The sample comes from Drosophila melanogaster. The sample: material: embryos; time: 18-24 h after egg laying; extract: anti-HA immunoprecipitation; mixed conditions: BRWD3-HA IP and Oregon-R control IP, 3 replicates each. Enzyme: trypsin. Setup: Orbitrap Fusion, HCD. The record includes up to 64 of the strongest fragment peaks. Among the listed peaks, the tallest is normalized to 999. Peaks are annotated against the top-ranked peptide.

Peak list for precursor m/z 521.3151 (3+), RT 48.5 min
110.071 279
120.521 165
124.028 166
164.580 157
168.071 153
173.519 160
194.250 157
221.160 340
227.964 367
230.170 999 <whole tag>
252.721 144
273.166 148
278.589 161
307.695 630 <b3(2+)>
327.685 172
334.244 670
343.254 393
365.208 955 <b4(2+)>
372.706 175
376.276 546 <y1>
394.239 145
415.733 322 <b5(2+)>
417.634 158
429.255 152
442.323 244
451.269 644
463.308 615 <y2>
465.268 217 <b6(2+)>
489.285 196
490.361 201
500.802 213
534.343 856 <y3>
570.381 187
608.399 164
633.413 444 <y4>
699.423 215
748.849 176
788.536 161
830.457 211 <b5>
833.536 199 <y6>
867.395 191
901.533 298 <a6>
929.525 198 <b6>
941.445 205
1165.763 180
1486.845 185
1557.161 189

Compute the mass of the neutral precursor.
Mass (neutral) 1560.923 Da, computed as (m/z − 1.00728) × 3.

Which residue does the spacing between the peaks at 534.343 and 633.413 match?
Peak-to-peak difference 99.070; matches valine (V), residue mass 99.068.

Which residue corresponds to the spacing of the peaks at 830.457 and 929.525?
Taking the difference yields 99.068, in agreement with valine (V), residue mass 99.068.

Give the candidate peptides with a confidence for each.
[TMT6plex]-RLDDTVVASK[TMT6plex]
Assignment confidence: very high